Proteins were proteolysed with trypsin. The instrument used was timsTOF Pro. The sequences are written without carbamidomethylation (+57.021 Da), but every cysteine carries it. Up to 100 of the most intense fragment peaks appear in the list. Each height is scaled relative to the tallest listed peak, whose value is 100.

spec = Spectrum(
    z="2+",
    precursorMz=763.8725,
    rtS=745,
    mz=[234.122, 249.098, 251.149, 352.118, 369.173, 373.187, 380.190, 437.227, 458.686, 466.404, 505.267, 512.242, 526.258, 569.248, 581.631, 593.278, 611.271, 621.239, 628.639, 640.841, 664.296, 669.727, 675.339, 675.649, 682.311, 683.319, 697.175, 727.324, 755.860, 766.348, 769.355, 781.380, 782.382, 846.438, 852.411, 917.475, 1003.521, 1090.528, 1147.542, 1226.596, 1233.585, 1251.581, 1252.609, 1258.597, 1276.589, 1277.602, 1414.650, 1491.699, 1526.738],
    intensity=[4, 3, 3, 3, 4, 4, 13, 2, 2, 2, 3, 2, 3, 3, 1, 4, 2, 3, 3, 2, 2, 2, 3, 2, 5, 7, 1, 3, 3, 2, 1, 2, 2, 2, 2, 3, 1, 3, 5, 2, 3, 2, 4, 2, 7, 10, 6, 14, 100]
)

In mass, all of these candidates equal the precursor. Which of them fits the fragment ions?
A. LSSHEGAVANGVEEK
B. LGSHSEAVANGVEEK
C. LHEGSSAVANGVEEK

Choice C, LHEGSSAVANGVEEK. Tally of matched b and y ions: 7 for A, 7 for B and 12 for C.

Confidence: almost certain, 99%
Marked peaks:
675.34 y6
1090.53 y11
1147.54 y12 +G
1276.59 y13 +E
251.15 b2 +LH
380.19 b3 +E
611.27 b6 +GSS
682.31 b7 +A
781.38 b8 +V
852.41 b9 +A
512.24 b11++ +NG
1251.58 b13 +VE
1258.60 y13-H2O
664.30 b7-H2O
1233.59 b13-H2O
1526.74 prec
1277.60 y13 iso1